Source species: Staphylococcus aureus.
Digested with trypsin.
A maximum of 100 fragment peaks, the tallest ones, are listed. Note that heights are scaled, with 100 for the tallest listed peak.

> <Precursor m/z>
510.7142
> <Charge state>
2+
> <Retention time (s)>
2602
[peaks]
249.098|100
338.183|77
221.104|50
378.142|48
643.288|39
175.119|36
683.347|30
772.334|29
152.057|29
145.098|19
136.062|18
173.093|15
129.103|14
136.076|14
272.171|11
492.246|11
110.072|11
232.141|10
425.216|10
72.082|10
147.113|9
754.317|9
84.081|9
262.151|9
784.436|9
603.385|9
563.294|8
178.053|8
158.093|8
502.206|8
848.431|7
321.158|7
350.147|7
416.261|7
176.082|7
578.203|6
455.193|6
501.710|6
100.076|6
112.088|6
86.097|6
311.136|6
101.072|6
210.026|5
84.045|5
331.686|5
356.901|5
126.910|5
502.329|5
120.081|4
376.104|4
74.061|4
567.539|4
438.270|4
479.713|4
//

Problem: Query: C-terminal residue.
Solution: Arginine, R.

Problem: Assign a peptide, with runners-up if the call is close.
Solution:
#1 (pyro)-QHEMSYSR | 0.99

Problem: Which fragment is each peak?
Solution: 175.119 [y1] | 262.151 [y2] | 425.216 [y3] | 643.288 [y5] | 772.334 [y6] | 249.098 [b2] | 378.142 [b3] | 158.093 [y1-NH3] | 754.317 [y6-H2O] | 578.203 [b5-H2O] | 84.045 [a1] | 221.104 [a2] | 350.147 [a3] | 501.710 [precursor-H2O(2+)] | 502.206 [precursor-NH3(2+)] | 101.072 [immonium Q] | 110.072 [immonium H] | 112.088 [immonium R-NH3] | 136.076 [immonium Y]